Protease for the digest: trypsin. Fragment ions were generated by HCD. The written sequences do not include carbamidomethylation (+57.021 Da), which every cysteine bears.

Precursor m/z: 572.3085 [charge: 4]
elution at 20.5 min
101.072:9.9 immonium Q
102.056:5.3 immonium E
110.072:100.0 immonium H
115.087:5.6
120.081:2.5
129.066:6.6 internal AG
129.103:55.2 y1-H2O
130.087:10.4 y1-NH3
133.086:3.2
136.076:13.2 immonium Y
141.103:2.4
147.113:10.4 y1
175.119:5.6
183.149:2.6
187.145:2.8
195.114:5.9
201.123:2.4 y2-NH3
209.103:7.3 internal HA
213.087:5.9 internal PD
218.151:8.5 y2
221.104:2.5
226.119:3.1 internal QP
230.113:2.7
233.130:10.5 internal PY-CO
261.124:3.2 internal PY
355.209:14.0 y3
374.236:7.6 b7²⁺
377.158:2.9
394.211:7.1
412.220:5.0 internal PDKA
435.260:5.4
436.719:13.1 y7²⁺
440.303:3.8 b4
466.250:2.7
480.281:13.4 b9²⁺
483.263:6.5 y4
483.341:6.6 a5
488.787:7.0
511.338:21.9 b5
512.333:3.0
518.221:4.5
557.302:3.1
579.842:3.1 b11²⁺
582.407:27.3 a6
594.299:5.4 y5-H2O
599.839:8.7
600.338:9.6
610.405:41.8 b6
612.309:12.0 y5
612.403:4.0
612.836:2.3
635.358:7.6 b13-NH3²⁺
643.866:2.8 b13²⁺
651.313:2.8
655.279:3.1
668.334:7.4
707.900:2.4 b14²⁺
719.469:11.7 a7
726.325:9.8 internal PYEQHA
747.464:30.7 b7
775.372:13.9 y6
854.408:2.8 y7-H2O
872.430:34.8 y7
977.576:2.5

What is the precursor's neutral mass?
The neutral mass is 2285.205 Da, from (m/z − 1.00728) × 4.

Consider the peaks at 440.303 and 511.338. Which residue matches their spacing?
Gap 71.035: alanine (A), residue mass 71.037.

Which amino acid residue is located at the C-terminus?
K, that is, lysine.

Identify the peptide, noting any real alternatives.
RAVLAVHPDKAAGQPYEQHAK
Probability correct: 99%

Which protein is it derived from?
Cyclin-G-associated kinase (GAK, O14976), residues 1269 to 1289.

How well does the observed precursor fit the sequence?
From the calculated m/z, 572.3080, an error of +0.9 ppm follows.

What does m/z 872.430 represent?
The signal at m/z 872.430 is annotated y7: the last 7 residues (PYEQHAK), charge 1+.

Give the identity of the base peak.
Identity of m/z 110.072: immonium H - the immonium ion of histidine.